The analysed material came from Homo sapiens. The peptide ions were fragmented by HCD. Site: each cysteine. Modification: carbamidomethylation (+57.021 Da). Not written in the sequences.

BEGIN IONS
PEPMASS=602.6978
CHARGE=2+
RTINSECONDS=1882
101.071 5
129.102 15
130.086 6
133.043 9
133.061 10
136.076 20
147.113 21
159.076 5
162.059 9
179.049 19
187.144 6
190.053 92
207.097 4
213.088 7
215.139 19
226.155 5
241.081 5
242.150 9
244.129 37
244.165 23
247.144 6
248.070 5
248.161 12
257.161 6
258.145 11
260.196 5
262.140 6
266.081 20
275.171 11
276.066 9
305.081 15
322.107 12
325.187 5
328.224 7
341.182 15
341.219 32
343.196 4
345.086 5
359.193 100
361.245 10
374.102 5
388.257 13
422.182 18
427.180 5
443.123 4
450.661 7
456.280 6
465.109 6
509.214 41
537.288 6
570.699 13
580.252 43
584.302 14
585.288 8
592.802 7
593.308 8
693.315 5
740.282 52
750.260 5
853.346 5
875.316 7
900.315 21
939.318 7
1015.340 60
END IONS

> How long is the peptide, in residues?
Residues: 9.

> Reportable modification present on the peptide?
Yep: acetylation on the N-terminus and oxidation on M1.

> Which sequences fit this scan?
[Acetyl]-M[Oxidation]DCCASRSC [high, 99%]

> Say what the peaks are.
b1 190.05, y8 1015.34, y6 740.28, y5 580.25, y4 509.21, y7 900.32, y2 266.08, y1 179.05, y3 422.18, b2 305.08, precursor-CH4SO++ 570.70, imm C(cam) 133.04, DC internal 276.07, a1 162.06, b7-CH4SO 875.32, y7++ 450.66, b7 939.32, b3 465.11, y2-H2O 248.07, AS internal 159.08, b2-CH4SO 241.08

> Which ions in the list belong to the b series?
b1, b2, b3 and b7.

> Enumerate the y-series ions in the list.
y1, y2, y3, y4, y5, y6, y7 and y8.

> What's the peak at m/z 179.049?
m/z 179.049 is labelled y1, which refers to the last residue (C), charge 1+.